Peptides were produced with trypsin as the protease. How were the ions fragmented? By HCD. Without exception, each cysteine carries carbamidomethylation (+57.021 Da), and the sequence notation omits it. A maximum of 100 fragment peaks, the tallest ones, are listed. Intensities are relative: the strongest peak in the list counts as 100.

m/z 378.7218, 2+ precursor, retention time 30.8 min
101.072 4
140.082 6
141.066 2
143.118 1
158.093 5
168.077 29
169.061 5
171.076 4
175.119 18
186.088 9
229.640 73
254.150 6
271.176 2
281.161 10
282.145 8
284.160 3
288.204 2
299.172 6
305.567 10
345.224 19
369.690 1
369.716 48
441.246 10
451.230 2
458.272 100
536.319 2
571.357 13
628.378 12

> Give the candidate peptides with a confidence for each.
QGLP(ox)GLR
Conf.: very likely, 90%

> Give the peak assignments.
458.27: y4
229.64: y4++
369.72: prec-H2O++
168.08: b2-H2O
345.22: y3
175.12: y1
571.36: y5
628.38: y6
281.16: b3-H2O
441.25: y4-NH3
186.09: b2
282.15: b3-NH3
299.17: b3
169.06: b2-NH3
158.09: a2
101.07: a1
171.08: int(P(ox)G)
284.16: int(GLP(ox))
451.23: b5-H2O
288.20: y2
271.18: a3